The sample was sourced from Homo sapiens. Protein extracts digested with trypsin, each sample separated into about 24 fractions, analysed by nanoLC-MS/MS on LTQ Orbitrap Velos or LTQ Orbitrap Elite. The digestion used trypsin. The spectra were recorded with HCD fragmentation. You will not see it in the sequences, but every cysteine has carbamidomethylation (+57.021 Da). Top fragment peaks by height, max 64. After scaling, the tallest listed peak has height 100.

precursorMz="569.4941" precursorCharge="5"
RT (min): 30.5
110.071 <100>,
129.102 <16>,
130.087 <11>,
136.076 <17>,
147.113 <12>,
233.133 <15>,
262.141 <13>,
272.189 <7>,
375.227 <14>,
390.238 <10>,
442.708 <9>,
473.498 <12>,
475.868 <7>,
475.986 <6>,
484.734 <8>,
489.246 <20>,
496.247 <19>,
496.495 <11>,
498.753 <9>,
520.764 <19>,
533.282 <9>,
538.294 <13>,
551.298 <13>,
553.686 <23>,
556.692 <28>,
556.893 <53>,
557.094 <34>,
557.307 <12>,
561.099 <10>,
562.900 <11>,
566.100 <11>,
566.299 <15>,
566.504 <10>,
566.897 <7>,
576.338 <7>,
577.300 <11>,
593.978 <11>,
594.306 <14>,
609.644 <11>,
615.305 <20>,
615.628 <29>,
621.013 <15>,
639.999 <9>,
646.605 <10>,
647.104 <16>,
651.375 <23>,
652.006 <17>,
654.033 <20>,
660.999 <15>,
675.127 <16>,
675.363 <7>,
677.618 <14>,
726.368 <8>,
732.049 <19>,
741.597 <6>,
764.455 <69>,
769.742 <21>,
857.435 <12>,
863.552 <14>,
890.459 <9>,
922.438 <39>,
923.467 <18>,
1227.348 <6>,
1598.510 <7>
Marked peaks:
- 147.11: y1
- 262.14: y2
- 375.23: y3
- 538.29: y4
- 651.38: y5
- 764.46: y6
- 621.01: y16+++
- 654.03: y17+++
- 442.71: b7++
- 922.44: b16++
- 615.31: b16+++
- 129.10: y1-H2O
- 130.09: y1-NH3
- 233.13: a2
- 566.10: p-NH3^5
- 390.24: int. LIY
- 110.07: imm H
- 136.08: imm Y
- 566.30: p-NH3^5 M+1
- 566.50: p-NH3^5 M+2
Top candidate: M[Oxidation]LERSNHVSRTEVSSNHVLIYLDK
Estimated confidence: probable
Calculated monoisotopic mass: 2842.4396 Da | Explained intensity: 42% | Protein's organism: Homo sapiens